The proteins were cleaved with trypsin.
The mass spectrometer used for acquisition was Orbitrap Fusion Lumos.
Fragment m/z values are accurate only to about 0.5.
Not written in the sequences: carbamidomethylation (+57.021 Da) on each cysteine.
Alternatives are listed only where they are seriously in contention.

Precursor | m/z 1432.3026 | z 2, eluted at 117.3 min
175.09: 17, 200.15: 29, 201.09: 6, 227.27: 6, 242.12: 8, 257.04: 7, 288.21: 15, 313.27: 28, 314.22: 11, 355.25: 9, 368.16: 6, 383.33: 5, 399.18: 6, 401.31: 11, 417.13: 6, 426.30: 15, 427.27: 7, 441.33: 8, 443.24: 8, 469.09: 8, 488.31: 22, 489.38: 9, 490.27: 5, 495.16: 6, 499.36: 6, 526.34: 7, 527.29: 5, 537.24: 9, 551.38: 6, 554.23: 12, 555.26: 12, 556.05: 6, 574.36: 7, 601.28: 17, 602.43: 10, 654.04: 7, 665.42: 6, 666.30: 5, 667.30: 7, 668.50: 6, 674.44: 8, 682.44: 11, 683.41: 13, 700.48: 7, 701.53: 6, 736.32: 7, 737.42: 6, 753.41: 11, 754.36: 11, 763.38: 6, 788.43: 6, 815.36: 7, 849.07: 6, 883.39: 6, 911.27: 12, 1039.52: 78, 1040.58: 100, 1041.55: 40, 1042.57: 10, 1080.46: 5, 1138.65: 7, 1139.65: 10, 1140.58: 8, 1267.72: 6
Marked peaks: 175.09 (y1+); 200.15 (b2+); 288.21 (y2+); 313.27 (b3+); 383.33 (y3-H2O+); 401.31 (y3+); 426.30 (b4+); 488.31 (y4+); 489.38 (y4+ 13C); 526.34 (a5+); 537.24 (b5-NH3+); 554.23 (b5+); 601.28 (y5+); 665.42 (b6-NH3+); 682.44 (b6+); 683.41 (y6-NH3+); 700.48 (y6+); 736.32 (b7-NH3+); 753.41 (b7+); 1080.46 (b11-NH3+)
Potential peptides: {"AQILQQAGTSVLSQANQVPQTVLSLLR": "secure, 99%"}
Mods: none
Precursor mass error: -0.7 ppm
Intensity explained: 33%
Observed mass: 2862.591 Da
Residues whose order the peaks leave open: A1-Q2, G8-T21